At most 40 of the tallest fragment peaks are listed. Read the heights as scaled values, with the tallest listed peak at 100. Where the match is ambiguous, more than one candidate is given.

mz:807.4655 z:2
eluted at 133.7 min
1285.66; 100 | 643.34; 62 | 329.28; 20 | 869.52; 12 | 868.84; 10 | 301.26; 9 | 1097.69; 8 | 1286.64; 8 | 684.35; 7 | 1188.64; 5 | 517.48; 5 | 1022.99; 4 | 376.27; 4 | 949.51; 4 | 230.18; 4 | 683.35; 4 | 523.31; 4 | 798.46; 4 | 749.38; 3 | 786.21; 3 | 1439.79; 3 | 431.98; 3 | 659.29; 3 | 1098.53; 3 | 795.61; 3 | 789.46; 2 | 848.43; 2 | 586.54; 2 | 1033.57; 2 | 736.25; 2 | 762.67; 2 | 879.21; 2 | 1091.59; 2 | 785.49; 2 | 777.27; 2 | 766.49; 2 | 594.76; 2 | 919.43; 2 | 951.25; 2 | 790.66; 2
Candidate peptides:
#1 (+229.16)-VPPTAAVAQVFER 0.99
Mods: a TMT 6/10/11-plex tag on the N-terminus; Chemical formula: C71[13C]4H121N18[15N]O20; Error: +1.5 ppm; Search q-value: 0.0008; From protein: AT-rich interactive domain-containing protein 3B (ARID3B, Q8IVW6); Location: 72-84; Observed mass: 1612.916 Da; Order not shown by the fragments: T4-A5, A8-E12
Assigned peaks:
1285.66; 100 = y12 | 643.34; 62 = y12++ | 329.28; 20 = b1 | 869.52; 12 = ? | 868.84; 10 = ? | 301.26; 9 = a1 | 1097.69; 8 = ? | 1286.64; 8 = y12 M+1 | 684.35; 7 = ? | 1188.64; 5 = y11 | 517.48; 5 = ? | 1022.99; 4 = ? | 376.27; 4 = ? | 949.51; 4 = ? | 230.18; 4 = ? | 683.35; 4 = ? | 523.31; 4 = b3 | 798.46; 4 = precursor-H2O++ | 749.38; 3 = y6 | 786.21; 3 = ? | 1439.79; 3 = b12 | 431.98; 3 = ? | 659.29; 3 = ? | 1098.53; 3 = ? | 795.61; 3 = ? | 789.46; 2 = ? | 848.43; 2 = y7 | 586.54; 2 = ? | 1033.57; 2 = ? | 736.25; 2 = ? | 762.67; 2 = ? | 879.21; 2 = ? | 1091.59; 2 = y10 | 785.49; 2 = ? | 777.27; 2 = ? | 766.49; 2 = b6 | 594.76; 2 = y11++ | 919.43; 2 = y8 | 951.25; 2 = ? | 790.66; 2 = ?

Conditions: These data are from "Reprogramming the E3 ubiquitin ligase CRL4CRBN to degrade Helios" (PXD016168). Sample origin: Homo sapiens. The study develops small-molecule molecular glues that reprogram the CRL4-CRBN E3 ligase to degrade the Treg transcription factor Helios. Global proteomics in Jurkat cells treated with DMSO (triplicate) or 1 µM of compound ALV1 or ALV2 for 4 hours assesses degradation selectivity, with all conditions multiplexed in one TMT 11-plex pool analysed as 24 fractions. Sample conditions: run type: fraction series; strain: Jurkat; material: cells; health: T-cell acute lymphoblastic leukemia cell line; time: 4 hours; tmt channels: vehicle (DMSO) x3, ALV1 1 µM, ALV2 1 µM; fraction: 4. The proteins underwent trypsin digestion. Instrument used: Orbitrap Fusion Lumos. Fragmentation used: CID. Low-resolution MS/MS; allow 0.5 m/z on fragment masses.